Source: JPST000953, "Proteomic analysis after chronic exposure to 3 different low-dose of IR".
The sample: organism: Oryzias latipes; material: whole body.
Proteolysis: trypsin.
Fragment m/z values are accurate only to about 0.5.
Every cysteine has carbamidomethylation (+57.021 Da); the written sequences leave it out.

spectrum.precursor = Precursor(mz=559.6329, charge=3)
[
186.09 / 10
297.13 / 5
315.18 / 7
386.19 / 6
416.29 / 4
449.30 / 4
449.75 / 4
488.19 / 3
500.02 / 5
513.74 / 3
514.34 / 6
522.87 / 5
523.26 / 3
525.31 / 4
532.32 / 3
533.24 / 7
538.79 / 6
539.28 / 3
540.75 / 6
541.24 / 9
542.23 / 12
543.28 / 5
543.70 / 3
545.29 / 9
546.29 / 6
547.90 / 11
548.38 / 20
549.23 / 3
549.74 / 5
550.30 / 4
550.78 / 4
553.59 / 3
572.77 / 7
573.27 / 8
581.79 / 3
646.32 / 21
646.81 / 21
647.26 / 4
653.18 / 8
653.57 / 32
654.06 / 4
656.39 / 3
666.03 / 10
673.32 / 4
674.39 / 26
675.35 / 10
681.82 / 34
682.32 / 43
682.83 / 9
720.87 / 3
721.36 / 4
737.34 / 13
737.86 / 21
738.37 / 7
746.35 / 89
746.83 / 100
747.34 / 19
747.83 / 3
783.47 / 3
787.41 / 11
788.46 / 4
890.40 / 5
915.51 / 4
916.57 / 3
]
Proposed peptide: GKQ(deam)AFTQQIEELKR, 0.85; alternatively GKQAFTQ(deam)QIEELKR, 0.05; alternatively GKQAFTQQ(deam)IEELKR, 0.05
The doubt is over which residue is modified.
Mods: deamidation on Q3
Elemental formula: C73H121N21O24
Monoisotopic mass: 1675.8893 Da
Mass error: -7.4 ppm
Explained intensity: 41%
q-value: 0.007
Stretches of unproven order: G1-K2, T6-Q7, L12-R14
Ion assignments, taking the likeliest candidate:
746.83: y12^2
682.32: y11^2
674.39: y5
646.32: y10^2
737.34: y12-H2O^2
787.41: y6
675.35: y5 M+1
186.09: b2
545.29: y4
533.24: b5
572.77: y9^2
315.18: b3
386.19: b4
297.13: b3-H2O
890.40: b8
416.29: y3
788.46: y6 M+1
915.51: y7
656.39: y5-H2O
916.57: y7 M+1